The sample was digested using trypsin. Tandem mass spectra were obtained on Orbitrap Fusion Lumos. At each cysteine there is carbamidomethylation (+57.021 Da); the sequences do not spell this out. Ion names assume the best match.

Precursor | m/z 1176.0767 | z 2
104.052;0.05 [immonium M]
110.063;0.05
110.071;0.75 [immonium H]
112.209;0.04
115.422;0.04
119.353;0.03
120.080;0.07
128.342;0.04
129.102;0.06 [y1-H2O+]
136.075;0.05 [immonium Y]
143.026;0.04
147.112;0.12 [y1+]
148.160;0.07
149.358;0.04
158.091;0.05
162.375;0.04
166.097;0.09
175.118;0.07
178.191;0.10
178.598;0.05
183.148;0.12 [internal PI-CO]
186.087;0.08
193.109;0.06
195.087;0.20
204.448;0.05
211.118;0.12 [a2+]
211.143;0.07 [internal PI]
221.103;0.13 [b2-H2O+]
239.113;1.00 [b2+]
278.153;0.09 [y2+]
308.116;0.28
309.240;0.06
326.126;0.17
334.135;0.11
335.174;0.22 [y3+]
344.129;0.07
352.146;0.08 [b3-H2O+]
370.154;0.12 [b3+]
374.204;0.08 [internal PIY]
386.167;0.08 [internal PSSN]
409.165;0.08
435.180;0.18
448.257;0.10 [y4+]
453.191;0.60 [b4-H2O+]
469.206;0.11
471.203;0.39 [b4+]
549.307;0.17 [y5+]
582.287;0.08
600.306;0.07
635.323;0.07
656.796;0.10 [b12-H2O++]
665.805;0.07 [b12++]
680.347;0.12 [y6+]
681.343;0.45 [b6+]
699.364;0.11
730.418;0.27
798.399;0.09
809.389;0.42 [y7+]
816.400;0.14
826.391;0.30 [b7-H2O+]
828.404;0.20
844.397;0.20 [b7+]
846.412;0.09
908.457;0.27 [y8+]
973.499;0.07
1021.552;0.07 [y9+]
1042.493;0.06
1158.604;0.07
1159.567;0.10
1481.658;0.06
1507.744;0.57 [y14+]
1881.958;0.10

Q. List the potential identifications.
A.
1) HTMTPIYPSSNTLVEMTLGMK: very high

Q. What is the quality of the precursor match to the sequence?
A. From the calculated m/z, 1176.0758, an error of +0.7 ppm follows.

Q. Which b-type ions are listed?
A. b2, b3, b4, b6, b7 and b12.

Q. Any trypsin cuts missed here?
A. No.